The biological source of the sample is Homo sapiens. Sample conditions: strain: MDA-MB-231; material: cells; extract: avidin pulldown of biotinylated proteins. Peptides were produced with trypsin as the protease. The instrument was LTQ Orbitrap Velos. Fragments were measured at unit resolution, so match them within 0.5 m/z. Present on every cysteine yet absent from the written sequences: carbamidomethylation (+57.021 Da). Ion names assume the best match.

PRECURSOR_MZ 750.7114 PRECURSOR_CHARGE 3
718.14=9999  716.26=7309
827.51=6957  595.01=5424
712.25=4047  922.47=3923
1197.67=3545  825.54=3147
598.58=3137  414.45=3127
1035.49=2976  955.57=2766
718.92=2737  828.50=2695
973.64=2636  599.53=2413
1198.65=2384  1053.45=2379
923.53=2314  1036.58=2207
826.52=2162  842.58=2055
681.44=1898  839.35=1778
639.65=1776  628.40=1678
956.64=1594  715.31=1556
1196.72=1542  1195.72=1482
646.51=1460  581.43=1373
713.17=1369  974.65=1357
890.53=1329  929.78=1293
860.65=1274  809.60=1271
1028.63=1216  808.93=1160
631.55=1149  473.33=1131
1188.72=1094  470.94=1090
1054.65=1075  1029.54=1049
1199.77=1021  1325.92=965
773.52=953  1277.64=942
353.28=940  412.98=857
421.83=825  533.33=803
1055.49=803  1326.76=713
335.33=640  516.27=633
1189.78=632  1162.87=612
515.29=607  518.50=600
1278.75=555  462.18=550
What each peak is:
ion	m/z
precursor-H3PO4+++	718.14
y7	827.51
b13++ or b14-H3PO4++	712.25
b8-H2O	922.47
y11	1197.67
y7++	414.45
b9-H2O	1035.49
b9-H3PO4	955.57
y7 13C	828.50
y11 13C	1198.65
b9	1053.45
b8-H2O 13C	923.53
b9-H2O 13C	1036.58
b8-H3PO4	842.58
b7	839.35
b6-H3PO4	628.40
b9-H3PO4 13C	956.64
b15++	809.60
y4	473.33
b8++	470.94
b9 13C	1054.65
b8-H3PO4++	421.83
Possible peptides:
1. RSSS(ph)DLITLPATTPPCPTKK (30%)
2. RSS(ph)SDLITLPATTPPCPTKK (25%)
3. RS(ph)SSDLITLPATTPPCPTKK (20%)
4. RSSSDLIT(ph)LPATTPPCPTKK (5%)
5. something unlisted (20%)
Precursor neutral mass: 2249.112 Da